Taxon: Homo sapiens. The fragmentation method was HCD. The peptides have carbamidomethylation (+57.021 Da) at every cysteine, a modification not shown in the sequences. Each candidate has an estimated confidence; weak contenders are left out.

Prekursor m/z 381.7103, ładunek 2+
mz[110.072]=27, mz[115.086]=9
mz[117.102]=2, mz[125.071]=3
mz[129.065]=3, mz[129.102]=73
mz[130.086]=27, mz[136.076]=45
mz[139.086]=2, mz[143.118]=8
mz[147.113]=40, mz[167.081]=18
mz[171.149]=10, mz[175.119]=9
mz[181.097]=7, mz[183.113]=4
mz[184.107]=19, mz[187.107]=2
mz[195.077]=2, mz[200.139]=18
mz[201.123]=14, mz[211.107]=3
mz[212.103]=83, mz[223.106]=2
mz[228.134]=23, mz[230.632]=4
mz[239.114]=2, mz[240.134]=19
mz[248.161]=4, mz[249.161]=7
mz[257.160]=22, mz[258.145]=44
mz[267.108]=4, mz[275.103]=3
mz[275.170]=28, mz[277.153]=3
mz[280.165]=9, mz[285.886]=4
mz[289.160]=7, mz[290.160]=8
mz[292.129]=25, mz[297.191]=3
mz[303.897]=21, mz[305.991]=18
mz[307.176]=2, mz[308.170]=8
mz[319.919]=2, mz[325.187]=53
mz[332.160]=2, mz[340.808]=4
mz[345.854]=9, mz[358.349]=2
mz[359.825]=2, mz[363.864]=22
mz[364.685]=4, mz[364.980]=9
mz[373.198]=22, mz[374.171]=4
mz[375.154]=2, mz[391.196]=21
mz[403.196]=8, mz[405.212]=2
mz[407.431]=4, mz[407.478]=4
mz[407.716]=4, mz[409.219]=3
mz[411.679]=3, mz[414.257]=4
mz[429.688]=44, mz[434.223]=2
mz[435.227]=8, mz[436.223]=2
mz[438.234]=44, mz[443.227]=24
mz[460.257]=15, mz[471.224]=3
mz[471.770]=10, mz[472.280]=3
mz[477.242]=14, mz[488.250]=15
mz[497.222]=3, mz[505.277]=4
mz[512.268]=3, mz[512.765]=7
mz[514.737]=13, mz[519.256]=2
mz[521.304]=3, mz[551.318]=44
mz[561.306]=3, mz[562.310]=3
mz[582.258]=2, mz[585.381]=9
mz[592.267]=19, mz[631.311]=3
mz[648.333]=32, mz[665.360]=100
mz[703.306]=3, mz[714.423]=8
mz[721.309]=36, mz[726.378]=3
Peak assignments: 129.102 (y1-H2O+); 130.086 (y1-NH3+); 136.076 (immonium Y); 147.113 (y1+); 184.107 (a2+); 195.077 (b2-NH3+); 200.139 (internal NL-CO); 212.103 (b2+); 228.134 (internal NL); 249.161 (internal LY-CO); 257.160 (y2-H2O+); 258.145 (y2-NH3+); 275.170 (y2+); 277.153 (internal LY); 292.129 (internal YQ); 297.191 (a3+); 307.176 (b3-H2O+); 325.187 (b3+); 373.198 (precursor-NH3++); 391.196 (internal NLY); 405.212 (internal LYQ); 438.234 (y3+); 460.257 (a4+); 471.224 (b4-NH3+); 488.250 (b4+); 519.256 (internal NLYQ); 551.318 (y4+); 648.333 (y5-NH3+); 665.360 (y5+)
Putative IDs:
- PNLYQK | 98%
Formula: C35H55N9O10 | Bonds covered: 5 of 5